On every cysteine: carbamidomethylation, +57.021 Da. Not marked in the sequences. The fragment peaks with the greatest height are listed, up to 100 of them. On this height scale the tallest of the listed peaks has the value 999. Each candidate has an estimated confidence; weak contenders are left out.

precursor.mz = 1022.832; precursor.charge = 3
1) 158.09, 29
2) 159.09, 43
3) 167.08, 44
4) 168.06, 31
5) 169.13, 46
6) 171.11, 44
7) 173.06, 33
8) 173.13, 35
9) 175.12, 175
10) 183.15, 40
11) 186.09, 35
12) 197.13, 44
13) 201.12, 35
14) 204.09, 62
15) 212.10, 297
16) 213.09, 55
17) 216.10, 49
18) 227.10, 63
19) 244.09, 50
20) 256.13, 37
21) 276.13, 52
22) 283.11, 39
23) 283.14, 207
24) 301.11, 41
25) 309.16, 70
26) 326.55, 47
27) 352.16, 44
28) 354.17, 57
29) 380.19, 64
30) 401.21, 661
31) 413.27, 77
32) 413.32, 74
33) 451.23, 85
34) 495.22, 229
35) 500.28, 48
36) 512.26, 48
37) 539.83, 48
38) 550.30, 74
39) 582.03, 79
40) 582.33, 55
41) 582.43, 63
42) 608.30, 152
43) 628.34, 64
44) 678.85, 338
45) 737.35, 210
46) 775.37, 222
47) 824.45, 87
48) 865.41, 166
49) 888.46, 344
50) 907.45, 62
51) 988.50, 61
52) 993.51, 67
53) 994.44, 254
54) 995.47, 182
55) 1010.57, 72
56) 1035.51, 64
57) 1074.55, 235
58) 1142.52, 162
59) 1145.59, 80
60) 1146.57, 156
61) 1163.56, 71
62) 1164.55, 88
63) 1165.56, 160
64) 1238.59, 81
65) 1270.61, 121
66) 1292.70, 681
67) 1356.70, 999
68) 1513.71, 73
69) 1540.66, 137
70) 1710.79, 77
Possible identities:
* VAPPNADLEQEFQDGVPNASVIM[Oxidation]QVPER (prob. 0.99)
PTMs: oxidation on M23; Formula: C132H208N36O46S; Backbone bonds with an ion: 14 of 27; Protein match: Mitochondrial fission factor (Mff, Q6PCP5); Measured neutral mass: 3065.474 Da
Annotated peaks: y_1-NH3 158.09, int(VP-CO) 169.13, b_2 171.11, int(DG) 173.06, y_1 175.12, int(NA) 186.09, int(VP) 197.13, int(PN) 212.10, int(QD-CO) 216.10, int(PE) 227.10, int(QD) 244.09, int(FQ) 276.13, int(PNA) 283.14, int(NAD) 301.11, int(PPN) 309.16, int(APPN) 380.19, y_3 401.21, int(PPNAD) 495.22, y_4 500.28, b_6 550.30, int(PPNADL) 608.30, y_5 628.34, y_12++ 678.85, y_6 775.37, y_7 888.46, b_9 907.45, y_9-CH4SO 1010.57, b_10 1035.51, y_9 1074.55, y_10 1145.59, b_11 1164.55, y_12-CH4SO 1292.70, y_12 1356.70, b_16 1710.79

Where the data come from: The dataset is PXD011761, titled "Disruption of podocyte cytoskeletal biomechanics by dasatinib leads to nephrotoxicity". Sample origin: Mus musculus. Sample details: strain: conditionally immortalized mouse podocyte line; material: differentiated podocytes (cultured cells); treatment: dasatinib; dose: 2 µM; time: 1 h treatment; extract: phosphotyrosine immunoprecipitation, in-gel trypsin digest. The proteins were cleaved with trypsin. Acquisition was done on Q Exactive.